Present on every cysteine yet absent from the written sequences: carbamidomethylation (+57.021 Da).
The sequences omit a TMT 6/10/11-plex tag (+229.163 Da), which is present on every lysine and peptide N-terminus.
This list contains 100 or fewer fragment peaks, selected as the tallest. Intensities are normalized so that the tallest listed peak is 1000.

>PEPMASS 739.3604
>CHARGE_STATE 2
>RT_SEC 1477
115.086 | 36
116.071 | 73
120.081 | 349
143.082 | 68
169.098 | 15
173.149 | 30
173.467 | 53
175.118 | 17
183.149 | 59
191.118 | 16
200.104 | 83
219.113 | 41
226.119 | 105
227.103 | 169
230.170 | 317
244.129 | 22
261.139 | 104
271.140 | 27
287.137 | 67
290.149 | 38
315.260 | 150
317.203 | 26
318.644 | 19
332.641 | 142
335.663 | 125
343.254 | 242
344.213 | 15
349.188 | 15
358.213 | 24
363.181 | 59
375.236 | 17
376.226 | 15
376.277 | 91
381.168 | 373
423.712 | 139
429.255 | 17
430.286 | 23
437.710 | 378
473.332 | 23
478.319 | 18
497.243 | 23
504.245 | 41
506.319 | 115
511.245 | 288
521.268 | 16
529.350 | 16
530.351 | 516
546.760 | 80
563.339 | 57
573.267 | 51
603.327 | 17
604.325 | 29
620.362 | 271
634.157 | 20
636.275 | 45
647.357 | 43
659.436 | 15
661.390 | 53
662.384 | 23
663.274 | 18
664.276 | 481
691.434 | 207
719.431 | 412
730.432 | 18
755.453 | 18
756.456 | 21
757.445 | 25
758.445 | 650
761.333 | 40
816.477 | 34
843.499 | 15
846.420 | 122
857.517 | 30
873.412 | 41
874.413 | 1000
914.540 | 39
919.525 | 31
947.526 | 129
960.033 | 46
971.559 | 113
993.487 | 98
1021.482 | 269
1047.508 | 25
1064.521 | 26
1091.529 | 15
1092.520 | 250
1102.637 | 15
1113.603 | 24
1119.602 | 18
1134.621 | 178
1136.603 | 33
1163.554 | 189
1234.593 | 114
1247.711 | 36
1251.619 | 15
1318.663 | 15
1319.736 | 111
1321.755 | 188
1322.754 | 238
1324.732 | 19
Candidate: NCCPLFAAAQP
Estimated confidence: very high
Monoisotopic mass: 1476.7056 Da | Precursor mass error: +0.4 ppm | Share of listed intensity explained: 36% | Backbone bonds with an ion: 10 of 10
Annotation:
  116.07 y1
  120.08 F immonium
  226.12 y2-H2O
  227.10 y2-NH3
  230.17 whole tag
  244.13 y2
  271.14 int. AAQ
  290.15 int. FAA
  344.21 b1
  358.21 int. PLF
  504.25 b2
  636.28 a3
  664.28 b3
  761.33 b4
  846.42 a5
  874.41 b5
  993.49 a6
  1021.48 b6
  1064.52 a7
  1092.52 b7
  1163.55 b8
  1234.59 b9
Likely co-fragmented peptide: IYGGVPMPGK (2+), giving y1 376.28, b2 506.32, y3 530.35, b3 563.34, b4 620.36, y4 661.39, b5 719.43, y5 758.45, y6 857.52, y7 914.54, b7 947.53, y8 971.56, y9 1134.62

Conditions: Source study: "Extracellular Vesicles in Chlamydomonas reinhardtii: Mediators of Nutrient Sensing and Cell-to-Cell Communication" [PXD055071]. Sample species: Chlamydomonas reinhardtii. Conditions of this sample: material: extracellular vesicles from culture medium. The peptides result from digestion with trypsin. The spectra come from Orbitrap Fusion, and fragmentation was by HCD.